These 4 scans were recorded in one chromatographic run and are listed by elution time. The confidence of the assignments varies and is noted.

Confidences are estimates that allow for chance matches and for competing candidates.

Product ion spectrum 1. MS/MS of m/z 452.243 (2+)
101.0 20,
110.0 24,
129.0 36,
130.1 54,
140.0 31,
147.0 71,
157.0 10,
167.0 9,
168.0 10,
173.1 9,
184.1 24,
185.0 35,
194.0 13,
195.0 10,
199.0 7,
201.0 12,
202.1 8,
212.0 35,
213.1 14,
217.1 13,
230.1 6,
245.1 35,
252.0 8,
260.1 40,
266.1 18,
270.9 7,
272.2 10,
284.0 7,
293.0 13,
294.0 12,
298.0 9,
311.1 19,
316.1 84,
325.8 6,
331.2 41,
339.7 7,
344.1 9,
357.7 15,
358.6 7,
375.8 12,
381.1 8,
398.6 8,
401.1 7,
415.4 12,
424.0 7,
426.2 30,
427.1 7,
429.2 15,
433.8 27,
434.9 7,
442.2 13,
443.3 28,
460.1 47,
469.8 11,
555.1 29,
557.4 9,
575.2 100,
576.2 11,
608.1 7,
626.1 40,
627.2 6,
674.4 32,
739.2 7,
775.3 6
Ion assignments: a1 at 101.0, y1-18 at 129.0, y1 at 147.0, b2-18 at 212.0, b2 at 230.1, y2 at 260.1, b3-18 at 311.1, y3 at 331.2, b4-18 at 426.2, y4-18 at 442.2, parent-18^2 at 443.3, y4 at 460.1, b5-18 at 555.1, y5 at 575.2, y5 M+1 at 576.2, y6 at 674.4, b7-18 at 739.2, y7 at 775.3
Proposed sequence: QTVDEALK
Confidence: 99%
Lower-ranked matches: none found

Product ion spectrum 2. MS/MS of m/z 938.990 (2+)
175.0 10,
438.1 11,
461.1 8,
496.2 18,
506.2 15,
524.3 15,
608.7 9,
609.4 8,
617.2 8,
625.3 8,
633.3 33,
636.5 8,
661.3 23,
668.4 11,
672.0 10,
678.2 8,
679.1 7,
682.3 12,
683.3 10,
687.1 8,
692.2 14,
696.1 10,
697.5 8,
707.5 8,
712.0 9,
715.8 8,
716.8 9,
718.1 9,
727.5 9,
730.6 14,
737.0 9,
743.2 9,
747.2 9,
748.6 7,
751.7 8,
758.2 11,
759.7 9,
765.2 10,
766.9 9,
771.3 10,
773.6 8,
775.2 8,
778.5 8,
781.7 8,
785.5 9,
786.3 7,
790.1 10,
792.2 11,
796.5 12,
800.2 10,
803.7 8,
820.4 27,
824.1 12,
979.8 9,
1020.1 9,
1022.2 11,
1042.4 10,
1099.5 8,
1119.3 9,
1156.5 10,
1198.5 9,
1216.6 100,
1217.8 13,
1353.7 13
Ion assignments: y1 at 175.0, a5 at 496.2, b5-18 at 506.2, b5 at 524.3, y11^2 at 608.7, y5-17 at 617.2, a6 at 633.3, b6 at 661.3, b7 at 758.2, y7 at 820.4, y10 at 1119.3, y11-18 at 1198.5, y11 at 1216.6, y11 M+1 at 1217.8, y12 at 1353.7
Proposed sequence: SLVSHHPPSDSVLMSKR
Confidence: 90%
Lower-ranked matches: none found

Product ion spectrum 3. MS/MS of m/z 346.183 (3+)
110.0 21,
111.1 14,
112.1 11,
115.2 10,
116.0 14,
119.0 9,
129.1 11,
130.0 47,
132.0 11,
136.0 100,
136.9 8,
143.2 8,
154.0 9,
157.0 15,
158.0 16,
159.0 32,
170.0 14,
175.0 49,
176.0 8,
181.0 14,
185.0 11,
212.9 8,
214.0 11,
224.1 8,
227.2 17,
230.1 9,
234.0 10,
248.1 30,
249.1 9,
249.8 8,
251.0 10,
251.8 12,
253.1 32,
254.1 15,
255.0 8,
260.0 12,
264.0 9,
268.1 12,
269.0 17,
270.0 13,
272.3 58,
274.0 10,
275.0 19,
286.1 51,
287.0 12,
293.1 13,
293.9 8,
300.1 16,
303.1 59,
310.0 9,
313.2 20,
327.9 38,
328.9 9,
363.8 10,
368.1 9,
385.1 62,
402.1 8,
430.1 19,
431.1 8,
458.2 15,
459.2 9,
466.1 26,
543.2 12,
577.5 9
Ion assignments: imm(Y) at 136.0, imm(W) at 159.0, y1 at 175.0, b4^2 at 286.1, y2 at 303.1, b3 at 385.1, y3 at 466.1
Proposed sequence: IRDWYQR
Confidence: 40%
Lower-ranked matches: none found

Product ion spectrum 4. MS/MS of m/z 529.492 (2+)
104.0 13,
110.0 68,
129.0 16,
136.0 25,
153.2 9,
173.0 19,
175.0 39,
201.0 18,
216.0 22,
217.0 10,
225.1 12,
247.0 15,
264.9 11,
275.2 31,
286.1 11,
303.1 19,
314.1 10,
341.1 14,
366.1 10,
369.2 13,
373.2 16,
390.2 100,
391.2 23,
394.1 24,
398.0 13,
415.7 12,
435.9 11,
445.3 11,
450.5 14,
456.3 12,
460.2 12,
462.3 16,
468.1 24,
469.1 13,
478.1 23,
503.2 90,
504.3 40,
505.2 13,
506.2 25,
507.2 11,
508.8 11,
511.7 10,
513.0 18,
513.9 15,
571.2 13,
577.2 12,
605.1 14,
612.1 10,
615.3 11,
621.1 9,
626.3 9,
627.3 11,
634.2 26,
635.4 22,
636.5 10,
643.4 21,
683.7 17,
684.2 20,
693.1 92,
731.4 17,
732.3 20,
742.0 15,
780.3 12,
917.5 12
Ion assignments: -
Proposed sequence: none found

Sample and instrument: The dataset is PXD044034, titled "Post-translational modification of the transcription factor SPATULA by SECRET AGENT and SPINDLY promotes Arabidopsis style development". Organism(s): Arabidopsis thaliana. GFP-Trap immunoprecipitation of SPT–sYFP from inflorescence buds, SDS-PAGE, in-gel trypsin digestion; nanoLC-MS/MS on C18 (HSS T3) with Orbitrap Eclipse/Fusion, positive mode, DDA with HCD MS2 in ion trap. The sample: material: inflorescence. Protein digestion was performed with trypsin. Note that fragmentation was by HCD. Fragments were measured at unit resolution, so match them within 0.5 m/z.